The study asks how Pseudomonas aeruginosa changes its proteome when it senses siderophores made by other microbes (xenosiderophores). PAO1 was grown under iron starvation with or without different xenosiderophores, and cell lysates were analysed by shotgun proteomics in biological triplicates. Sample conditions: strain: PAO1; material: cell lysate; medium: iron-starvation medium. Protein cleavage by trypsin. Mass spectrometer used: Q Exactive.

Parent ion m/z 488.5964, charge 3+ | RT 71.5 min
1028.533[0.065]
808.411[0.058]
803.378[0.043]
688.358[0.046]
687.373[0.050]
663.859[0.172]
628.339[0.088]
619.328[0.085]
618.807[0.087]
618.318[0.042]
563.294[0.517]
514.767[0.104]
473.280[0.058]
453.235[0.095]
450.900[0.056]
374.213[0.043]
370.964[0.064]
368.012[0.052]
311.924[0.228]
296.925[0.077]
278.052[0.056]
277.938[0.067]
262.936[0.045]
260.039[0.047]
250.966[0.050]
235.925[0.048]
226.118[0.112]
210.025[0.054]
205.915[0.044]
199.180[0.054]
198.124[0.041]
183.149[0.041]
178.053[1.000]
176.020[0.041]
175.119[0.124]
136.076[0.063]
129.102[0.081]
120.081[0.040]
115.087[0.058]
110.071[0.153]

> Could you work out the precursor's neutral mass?
1462.767 Da, where the mass equals 3 times (m/z − 1.00728).

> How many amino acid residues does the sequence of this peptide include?
Length: 12 residues.

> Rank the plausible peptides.
LPQPPKDWQAQR [0.99]

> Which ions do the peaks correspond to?
y1 175.119, a2 183.149, y3 374.213, y11^3+ 450.900, y8^2+ 514.767, y9^2+ 563.294, y10-H2O^2+ 618.318, y10-NH3^2+ 618.807, y5 688.358, y6 803.378, y8 1028.533